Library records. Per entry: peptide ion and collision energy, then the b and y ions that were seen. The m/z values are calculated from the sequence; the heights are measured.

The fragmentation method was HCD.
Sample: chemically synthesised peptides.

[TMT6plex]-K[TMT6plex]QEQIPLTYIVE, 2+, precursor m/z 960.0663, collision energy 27
148.060 Th, 0.02 "y1"
247.129 Th, 0.10 "y2"
360.213 Th, 0.02 "y3"
523.276 Th, 0.02 "y4"
587.428 Th, 0.02 "b1"
591.866 Th, 0.06 "b6²⁺"
624.324 Th, 0.01 "y5"
648.408 Th, 0.24 "b7²⁺"
698.932 Th, 0.51 "b8²⁺"
715.487 Th, 0.01 "b2"
780.464 Th, 0.87 "b9²⁺"
834.461 Th, 0.12 "y7"
837.006 Th, 1.00 "b10²⁺"
844.529 Th, 0.03 "b3"
886.540 Th, 0.40 "b11²⁺"
972.588 Th, 0.06 "b4"
1085.672 Th, 0.27 "b5"
1295.809 Th, 0.04 "b7"
1396.856 Th, 0.02 "b8"

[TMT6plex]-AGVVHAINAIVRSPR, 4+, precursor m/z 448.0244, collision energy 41
175.119 Th, 0.11 "y1"
272.172 Th, 0.06 "y2"
301.207 Th, 0.09 "b1"
307.690 Th, 0.02 "y5²⁺"
347.216 Th, 0.18 "b5²⁺"
358.229 Th, 0.51 "b2"
359.204 Th, 0.06 "y3"
364.232 Th, 0.02 "y6²⁺"
382.734 Th, 0.11 "b6²⁺"
399.751 Th, 0.04 "y7²⁺"
411.911 Th, 0.08 "y11³⁺"
439.276 Th, 0.03 "b7²⁺"
456.772 Th, 0.15 "y8²⁺"
457.297 Th, 1.00 "b3"
496.298 Th, 0.06 "b8²⁺"
513.314 Th, 0.26 "y9²⁺"
515.305 Th, 0.01 "y4"
531.817 Th, 0.03 "b9²⁺"
548.833 Th, 0.59 "y10²⁺"
556.366 Th, 0.56 "b4"
614.373 Th, 0.02 "y5"
617.362 Th, 0.13 "y11²⁺"
666.897 Th, 0.02 "y12²⁺"
693.424 Th, 0.02 "b5"
727.457 Th, 0.01 "y6"
798.494 Th, 0.02 "y7"
912.537 Th, 0.03 "y8"

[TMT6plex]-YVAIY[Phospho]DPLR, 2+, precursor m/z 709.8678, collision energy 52
175.119 Th, 1.00 "y1"
288.203 Th, 0.07 "y2"
385.256 Th, 0.80 "y3"
393.234 Th, 0.62 "b1"
492.302 Th, 0.36 "b2"
563.339 Th, 0.36 "b3"
676.423 Th, 0.07 "b4"

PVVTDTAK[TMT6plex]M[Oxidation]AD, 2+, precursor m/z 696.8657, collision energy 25
197.128 Th, 1.00 "b2"
296.197 Th, 0.56 "b3"
352.117 Th, 0.08 "y3"
397.245 Th, 0.20 "b4"
512.271 Th, 0.26 "b5"
521.311 Th, 0.24 "b8²⁺"
549.271 Th, 0.07 "y8²⁺"
594.828 Th, 0.23 "b9²⁺"
598.805 Th, 0.20 "y9²⁺"
613.319 Th, 0.07 "b6"
630.347 Th, 0.39 "b10²⁺"
684.356 Th, 0.10 "b7"
709.375 Th, 0.32 "y4"
780.412 Th, 0.21 "y5"
881.460 Th, 0.24 "y6"
996.487 Th, 0.22 "y7"
1041.614 Th, 0.06 "b8"
1097.535 Th, 0.57 "y8"
1196.603 Th, 0.33 "y9"

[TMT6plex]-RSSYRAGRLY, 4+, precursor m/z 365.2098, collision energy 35
182.081 Th, 0.83 "y1"
193.639 Th, 0.54 "b1²⁺"
237.155 Th, 0.18 "b2²⁺"
280.671 Th, 0.49 "b3²⁺"
293.838 Th, 0.31 "b5³⁺"
295.165 Th, 0.21 "y2"
336.524 Th, 0.16 "b7³⁺"
362.203 Th, 0.46 "b4²⁺"
368.217 Th, 0.65 "y6²⁺"
388.558 Th, 0.12 "b8³⁺"
426.253 Th, 0.39 "b9³⁺"
449.748 Th, 0.59 "y7²⁺"
451.266 Th, 0.16 "y3"
493.264 Th, 0.76 "y8²⁺"
504.283 Th, 0.65 "b7²⁺"
508.288 Th, 0.79 "y4"
536.780 Th, 0.41 "y9²⁺"
579.325 Th, 1.00 "y5"

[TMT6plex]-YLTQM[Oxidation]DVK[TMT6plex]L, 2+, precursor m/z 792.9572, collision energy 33
393.234 Th, 0.79 "b1"
489.360 Th, 0.37 "y2"
506.318 Th, 0.62 "b2"
588.428 Th, 1.00 "y3"
607.365 Th, 0.31 "b3"
703.455 Th, 0.19 "y4"
727.410 Th, 0.42 "b8²⁺"
735.424 Th, 0.26 "b4"
850.491 Th, 0.08 "y5"
882.459 Th, 0.03 "b5"
978.549 Th, 0.10 "y6"
997.486 Th, 0.27 "b6"
1079.597 Th, 0.17 "y7"
1096.555 Th, 0.07 "b7"
1192.681 Th, 0.13 "y8"